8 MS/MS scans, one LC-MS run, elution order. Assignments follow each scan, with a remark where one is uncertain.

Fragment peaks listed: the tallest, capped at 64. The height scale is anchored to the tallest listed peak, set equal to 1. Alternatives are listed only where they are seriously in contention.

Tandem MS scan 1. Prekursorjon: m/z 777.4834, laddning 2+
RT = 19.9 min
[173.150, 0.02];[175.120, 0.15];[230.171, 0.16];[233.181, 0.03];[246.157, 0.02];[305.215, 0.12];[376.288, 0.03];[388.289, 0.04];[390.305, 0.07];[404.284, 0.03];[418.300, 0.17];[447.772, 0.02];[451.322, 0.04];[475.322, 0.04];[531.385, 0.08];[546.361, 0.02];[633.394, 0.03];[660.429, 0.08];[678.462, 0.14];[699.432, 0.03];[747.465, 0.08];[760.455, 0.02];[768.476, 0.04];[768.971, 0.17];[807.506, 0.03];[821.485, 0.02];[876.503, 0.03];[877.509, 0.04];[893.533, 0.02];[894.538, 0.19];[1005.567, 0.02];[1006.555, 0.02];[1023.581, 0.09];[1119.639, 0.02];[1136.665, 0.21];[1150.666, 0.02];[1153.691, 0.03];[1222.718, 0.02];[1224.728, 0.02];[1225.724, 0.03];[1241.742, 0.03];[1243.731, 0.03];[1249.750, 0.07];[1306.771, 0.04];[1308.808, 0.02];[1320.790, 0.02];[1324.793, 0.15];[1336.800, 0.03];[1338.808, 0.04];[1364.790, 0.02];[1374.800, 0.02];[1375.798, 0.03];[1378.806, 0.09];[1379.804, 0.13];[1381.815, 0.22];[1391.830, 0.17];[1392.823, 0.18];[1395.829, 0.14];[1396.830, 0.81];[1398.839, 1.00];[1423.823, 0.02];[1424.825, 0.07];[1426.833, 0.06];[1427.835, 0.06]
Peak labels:
* 175.120 = y1 +R
* 246.157 = y2 +A
* 678.462 = y3 +K[TMTpro]
* 807.506 = y4 +E
* 894.538 = y5 +S
* 447.772 = y5^2+
* 1023.581 = y6 +E
* 1136.665 = y7 +L
* 418.300 = b1 +[TMTpro]-L
* 531.385 = b2 +L
* 660.429 = b3 +E
* 747.465 = b4 +S
* 876.503 = b5 +E
* 1308.808 = b6 +K[TMTpro]
* 877.509 = y5-NH3
* 1005.567 = y6-H2O
* 1006.555 = y6-NH3
* 1119.639 = y7-NH3
* 390.305 = a1
* 768.476 = parent-H2O^2+
* 768.971 = parent-NH3^2+
* 633.394 = internal-EK[TMTpro]A
* 305.215 = tag ion
Rank 1: [TMTpro]-LLESEK[TMTpro]AR (firm, 99%)

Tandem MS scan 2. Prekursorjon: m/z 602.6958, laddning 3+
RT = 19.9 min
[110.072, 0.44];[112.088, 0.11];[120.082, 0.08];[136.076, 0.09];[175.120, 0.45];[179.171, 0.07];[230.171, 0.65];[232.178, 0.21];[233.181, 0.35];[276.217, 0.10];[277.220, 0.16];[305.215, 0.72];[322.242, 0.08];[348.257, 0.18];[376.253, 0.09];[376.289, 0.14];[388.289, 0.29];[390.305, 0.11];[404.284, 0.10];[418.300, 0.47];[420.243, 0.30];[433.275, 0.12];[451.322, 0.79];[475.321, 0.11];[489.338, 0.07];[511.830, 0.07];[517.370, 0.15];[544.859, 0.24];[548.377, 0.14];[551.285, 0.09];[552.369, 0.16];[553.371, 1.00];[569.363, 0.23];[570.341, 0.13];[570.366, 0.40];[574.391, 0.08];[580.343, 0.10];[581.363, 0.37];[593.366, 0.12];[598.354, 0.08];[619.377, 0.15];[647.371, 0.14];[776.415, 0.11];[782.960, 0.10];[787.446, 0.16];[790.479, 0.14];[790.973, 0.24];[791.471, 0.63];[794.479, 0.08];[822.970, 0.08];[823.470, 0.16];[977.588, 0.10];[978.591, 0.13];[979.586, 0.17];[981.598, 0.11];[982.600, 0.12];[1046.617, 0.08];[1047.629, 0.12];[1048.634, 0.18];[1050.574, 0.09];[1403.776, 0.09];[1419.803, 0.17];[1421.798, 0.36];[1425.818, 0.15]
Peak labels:
* 451.322 = y1 +K[TMTpro]
* 420.243 = b1 +[TMTpro]-D
* 647.371 = b3 +IN
* 776.415 = b4 +E
* 619.377 = a3
* 581.363 = parent-CH4SO^3+
* 305.215 = tag ion
Rank 1: [TMTpro]-DINEM[Oxidation]K[TMTpro]K[TMTpro] (good, 90%)

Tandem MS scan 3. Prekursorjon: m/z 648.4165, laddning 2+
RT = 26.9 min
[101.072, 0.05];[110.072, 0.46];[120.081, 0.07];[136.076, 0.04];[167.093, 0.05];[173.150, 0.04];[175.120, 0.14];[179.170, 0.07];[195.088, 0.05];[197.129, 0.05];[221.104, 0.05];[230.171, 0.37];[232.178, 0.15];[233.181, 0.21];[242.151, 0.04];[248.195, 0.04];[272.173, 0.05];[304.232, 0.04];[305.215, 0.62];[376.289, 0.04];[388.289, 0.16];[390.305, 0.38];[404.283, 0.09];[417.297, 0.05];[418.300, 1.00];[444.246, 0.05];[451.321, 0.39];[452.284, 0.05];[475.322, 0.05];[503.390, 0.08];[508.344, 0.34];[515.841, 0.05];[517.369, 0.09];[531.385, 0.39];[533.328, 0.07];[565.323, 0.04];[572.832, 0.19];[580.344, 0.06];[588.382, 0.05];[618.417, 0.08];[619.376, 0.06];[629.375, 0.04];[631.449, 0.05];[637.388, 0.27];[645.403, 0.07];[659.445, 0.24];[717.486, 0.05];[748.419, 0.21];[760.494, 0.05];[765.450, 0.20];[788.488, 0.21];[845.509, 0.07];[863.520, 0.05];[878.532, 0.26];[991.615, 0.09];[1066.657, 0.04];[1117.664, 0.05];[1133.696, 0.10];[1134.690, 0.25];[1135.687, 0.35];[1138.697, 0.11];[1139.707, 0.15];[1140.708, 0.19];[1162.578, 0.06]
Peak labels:
* 451.321 = y1 +K[TMTpro]
* 508.344 = y2 +G
* 765.450 = y5 +DAA
* 878.532 = y6 +L
* 418.300 = b1 +[TMTpro]-I
* 531.385 = b2 +L
* 788.488 = b5 +DAA
* 845.509 = b6 +G
* 748.419 = y5-NH3
* 390.305 = a1
* 503.390 = a2
* 618.417 = a3
* 760.494 = a5
* 305.215 = tag ion
Rank 1: [TMTpro]-ILDAAGK[TMTpro] (fair, 70%); alternatively [TMTpro]-LGAELGK[TMTpro] (speculative, 10%); alternatively anything else (speculative, 20%)
Another sequence also explains some of the peaks.

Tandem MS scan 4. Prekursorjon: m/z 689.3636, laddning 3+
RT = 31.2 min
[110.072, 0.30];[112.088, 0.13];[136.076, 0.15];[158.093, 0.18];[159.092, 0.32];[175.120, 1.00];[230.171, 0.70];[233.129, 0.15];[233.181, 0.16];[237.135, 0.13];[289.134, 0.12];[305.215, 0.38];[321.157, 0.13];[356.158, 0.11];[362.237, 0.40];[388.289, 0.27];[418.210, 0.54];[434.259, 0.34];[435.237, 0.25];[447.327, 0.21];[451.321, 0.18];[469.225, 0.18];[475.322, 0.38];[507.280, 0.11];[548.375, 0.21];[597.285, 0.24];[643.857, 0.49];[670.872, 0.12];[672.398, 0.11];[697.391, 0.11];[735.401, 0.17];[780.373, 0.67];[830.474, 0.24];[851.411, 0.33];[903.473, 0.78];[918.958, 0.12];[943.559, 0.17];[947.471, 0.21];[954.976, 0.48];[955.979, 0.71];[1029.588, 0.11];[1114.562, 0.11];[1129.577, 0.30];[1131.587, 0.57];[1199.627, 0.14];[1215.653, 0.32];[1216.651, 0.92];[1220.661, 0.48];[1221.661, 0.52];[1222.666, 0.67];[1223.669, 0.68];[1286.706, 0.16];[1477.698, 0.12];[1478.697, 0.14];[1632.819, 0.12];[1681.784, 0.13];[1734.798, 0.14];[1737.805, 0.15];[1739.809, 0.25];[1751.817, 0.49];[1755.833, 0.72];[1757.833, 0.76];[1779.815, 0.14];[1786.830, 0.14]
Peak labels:
* 175.120 = y1 +R
* 469.225 = y3 +YM
* 597.285 = y4 +Q
* 1029.588 = y5 +K[TMTpro]
* 1286.706 = y7 +AW
* 643.857 = y7^2+
* 1632.819 = y11
* 434.259 = b1 +[TMTpro]-E
* 780.373 = b5
* 851.411 = b6 +A
* 735.401 = b8^2+ +WK[TMTpro]
* 158.093 = y1-NH3
* 289.134 = y2-NH3
* 112.088 = imm(R-NH3)
* 136.076 = imm(Y)
* 159.092 = imm(W)
* 305.215 = tag ion
Rank 1: [TMTpro]-ESGSDAWK[TMTpro]QYMR (firm, 99%)

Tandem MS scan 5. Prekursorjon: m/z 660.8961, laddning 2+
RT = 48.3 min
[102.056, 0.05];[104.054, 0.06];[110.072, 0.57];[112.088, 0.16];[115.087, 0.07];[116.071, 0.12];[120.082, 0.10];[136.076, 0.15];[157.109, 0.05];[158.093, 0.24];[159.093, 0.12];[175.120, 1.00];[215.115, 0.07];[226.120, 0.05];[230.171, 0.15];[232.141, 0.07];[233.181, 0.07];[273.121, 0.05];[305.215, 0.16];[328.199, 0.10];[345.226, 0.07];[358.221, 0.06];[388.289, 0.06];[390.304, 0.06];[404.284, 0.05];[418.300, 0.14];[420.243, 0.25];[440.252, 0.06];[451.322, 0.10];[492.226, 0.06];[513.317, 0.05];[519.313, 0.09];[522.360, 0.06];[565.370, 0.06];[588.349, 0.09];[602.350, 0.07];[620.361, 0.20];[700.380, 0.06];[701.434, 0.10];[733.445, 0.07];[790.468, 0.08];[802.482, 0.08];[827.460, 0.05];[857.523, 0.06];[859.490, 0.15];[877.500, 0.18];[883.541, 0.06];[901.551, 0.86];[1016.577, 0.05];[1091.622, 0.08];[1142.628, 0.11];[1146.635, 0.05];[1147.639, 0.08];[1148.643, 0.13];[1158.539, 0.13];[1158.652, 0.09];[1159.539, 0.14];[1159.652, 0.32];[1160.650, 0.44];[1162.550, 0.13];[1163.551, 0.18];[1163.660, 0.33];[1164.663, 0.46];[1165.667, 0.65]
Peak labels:
* 175.120 = y1 +R
* 232.141 = y2 +G
* 345.226 = y3 +L
* 588.349 = y6 +GSV
* 701.434 = y7 +L
* 802.482 = y8 +T
* 901.551 = y9 +V
* 420.243 = b1 +[TMTpro]-D
* 519.313 = b2 +V
* 620.361 = b3 +T
* 733.445 = b4 +L
* 790.468 = b5 +G
* 877.500 = b6 +S
* 157.109 = y1-H2O
* 158.093 = y1-NH3
* 215.115 = y2-NH3
* 328.199 = y3-NH3
* 513.317 = y5-H2O
* 883.541 = y9-H2O
* 602.350 = b3-H2O
* 859.490 = b6-H2O
* 112.088 = imm(R-NH3)
* 305.215 = tag ion
Rank 1: [TMTpro]-DVTLGSVLGR (firm, 99%)

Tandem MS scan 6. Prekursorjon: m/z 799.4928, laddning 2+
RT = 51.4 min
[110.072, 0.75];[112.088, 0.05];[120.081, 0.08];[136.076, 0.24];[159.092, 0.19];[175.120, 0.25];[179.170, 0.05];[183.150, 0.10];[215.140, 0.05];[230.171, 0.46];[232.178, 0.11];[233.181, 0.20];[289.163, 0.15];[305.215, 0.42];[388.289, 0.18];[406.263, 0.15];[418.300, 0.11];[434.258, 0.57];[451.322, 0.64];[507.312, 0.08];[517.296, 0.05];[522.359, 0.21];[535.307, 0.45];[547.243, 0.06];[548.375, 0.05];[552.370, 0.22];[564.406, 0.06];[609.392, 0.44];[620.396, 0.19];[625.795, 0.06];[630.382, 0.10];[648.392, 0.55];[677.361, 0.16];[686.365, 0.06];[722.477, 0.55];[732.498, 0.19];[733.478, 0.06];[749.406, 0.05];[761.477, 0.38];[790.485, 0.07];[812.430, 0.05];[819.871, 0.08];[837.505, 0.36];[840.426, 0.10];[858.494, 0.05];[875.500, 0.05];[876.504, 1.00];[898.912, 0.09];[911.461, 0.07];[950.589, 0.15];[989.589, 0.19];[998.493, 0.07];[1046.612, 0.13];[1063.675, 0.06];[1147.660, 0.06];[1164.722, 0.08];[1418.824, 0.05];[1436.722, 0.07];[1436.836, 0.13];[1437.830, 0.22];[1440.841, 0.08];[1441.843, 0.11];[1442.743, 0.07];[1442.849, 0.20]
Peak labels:
* 451.322 = y1 +K[TMTpro]
* 552.370 = y2 +T
* 609.392 = y3 +G
* 722.477 = y4 +L
* 837.505 = y5 +D
* 950.589 = y6 +I
* 1063.675 = y7 +L
* 1164.722 = y8 +T
* 434.258 = b1 +[TMTpro]-E
* 535.307 = b2 +T
* 648.392 = b3 +L
* 761.477 = b4 +I
* 876.504 = b5 +D
* 989.589 = b6 +L
* 1046.612 = b7 +G
* 1147.660 = b8 +T
* 517.296 = b2-H2O
* 630.382 = b3-H2O
* 858.494 = b5-H2O
* 406.263 = a1
* 507.312 = a2
* 620.396 = a3
* 733.478 = a4
* 790.485 = parent-H2O^2+
* 215.140 = internal-TL
* 305.215 = tag ion
Rank 1: [TMTpro]-ETLIDLGTK[TMTpro] (firm, 99%)

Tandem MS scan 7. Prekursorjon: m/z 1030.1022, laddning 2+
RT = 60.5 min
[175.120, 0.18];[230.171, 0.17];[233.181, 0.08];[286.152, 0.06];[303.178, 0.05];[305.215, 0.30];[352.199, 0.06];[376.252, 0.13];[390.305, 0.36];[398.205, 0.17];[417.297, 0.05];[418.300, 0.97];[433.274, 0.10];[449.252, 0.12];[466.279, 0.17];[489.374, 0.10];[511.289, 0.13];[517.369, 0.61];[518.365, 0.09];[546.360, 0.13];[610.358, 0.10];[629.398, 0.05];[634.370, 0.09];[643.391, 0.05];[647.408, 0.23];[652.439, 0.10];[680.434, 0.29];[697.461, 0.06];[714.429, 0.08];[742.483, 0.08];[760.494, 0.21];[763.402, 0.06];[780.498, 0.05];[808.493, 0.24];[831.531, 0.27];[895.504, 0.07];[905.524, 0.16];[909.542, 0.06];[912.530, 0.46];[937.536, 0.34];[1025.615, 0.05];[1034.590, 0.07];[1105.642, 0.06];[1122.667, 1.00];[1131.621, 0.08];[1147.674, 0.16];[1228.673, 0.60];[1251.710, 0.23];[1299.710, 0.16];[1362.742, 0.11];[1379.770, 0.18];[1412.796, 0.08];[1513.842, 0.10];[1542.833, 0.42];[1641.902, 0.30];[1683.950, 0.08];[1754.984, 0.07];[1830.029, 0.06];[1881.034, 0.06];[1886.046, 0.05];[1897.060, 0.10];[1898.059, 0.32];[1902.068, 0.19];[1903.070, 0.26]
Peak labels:
* 175.120 = y1 +R
* 466.279 = y4 +PPP
* 634.370 = y6 +PA
* 905.524 = y9 +GTL
* 1131.621 = y11 +PE
* 1228.673 = y12 +P
* 1299.710 = y13 +A
* 1412.796 = y14 +L
* 1513.842 = y15 +T
* 1683.950 = y17 +GL
* 376.252 = b1 +[TMTpro]-A
* 433.274 = b2 +G
* 546.360 = b3 +L
* 647.408 = b4 +T
* 760.494 = b5 +L
* 831.531 = b6 +A
* 352.199 = y3-NH3
* 449.252 = y4-NH3
* 629.398 = b4-H2O
* 742.483 = b5-H2O
* 518.365 = a3
* 305.215 = tag ion
Rank 1: [TMTpro]-AGLTLAPPEGTLPAPPPR (firm, 99%)

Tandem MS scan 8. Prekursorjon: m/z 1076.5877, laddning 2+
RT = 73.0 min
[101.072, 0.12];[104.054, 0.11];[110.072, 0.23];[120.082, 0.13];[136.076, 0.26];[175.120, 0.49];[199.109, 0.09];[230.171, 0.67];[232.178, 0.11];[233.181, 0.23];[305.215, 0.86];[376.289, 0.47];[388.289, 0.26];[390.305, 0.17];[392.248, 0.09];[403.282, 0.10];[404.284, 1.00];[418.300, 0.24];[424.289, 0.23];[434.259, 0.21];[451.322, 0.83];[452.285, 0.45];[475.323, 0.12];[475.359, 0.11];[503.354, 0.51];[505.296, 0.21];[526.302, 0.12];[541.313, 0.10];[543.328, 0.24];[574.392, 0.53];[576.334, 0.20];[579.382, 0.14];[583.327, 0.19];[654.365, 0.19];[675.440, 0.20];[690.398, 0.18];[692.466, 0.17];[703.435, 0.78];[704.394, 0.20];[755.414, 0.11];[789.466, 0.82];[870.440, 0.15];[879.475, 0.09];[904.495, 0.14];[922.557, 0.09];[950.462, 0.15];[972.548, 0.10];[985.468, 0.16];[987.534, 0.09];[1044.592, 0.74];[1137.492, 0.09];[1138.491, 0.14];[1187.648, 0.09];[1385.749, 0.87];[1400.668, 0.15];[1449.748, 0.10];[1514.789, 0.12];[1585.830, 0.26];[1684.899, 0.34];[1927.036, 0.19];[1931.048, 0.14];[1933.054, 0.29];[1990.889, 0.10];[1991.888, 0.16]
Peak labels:
* 175.120 = y1 +R
* 543.328 = y5
* 690.398 = y6 +F
* 789.466 = y7 +V
* 904.495 = y8 +D
* 1449.748 = y13
* 404.284 = b1 +[TMTpro]-V
* 503.354 = b2 +V
* 574.392 = b3 +A
* 703.435 = b4 +E
* 526.302 = y5-NH3
* 987.534 = y9-CH4SO
* 1187.648 = y11-CH4SO
* 1385.749 = y13-CH4SO
* 1514.789 = y14-CH4SO
* 1585.830 = y15-CH4SO
* 1684.899 = y16-CH4SO
* 376.289 = a1
* 475.359 = a2
* 675.440 = a4
* 1044.592 = parent-CH4SO^2+
* 104.054 = imm(M)
* 120.082 = imm(F)
* 305.215 = tag ion
Rank 1: [TMTpro]-VVAEPTSLM[Oxidation]DVFPTVAR (firm, 99%)

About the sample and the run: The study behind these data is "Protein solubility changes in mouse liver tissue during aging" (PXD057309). The sample is from Mus musculus. The study examines how protein solubility changes in mouse liver with age, profiling soluble and insoluble (insolubilome) protein fractions. Liver tissue fractions from mice of different ages were TMT 18-plex labelled, pooled and fractionated, so each run holds all conditions. Liver fractions run on short gels, in-gel trypsin digestion, TMT 18-plex labelling, pooled, basic pH reverse-phase offline fractionation, nano C18 acidic LC-MS/MS (90 min) in data-dependent HCD mode. Recorded for this sample: run type: fraction series; material: liver; fraction: 48. Digested with trypsin. Fragmentation was carried out by HCD, with Orbitrap Exploris 480 as the instrument.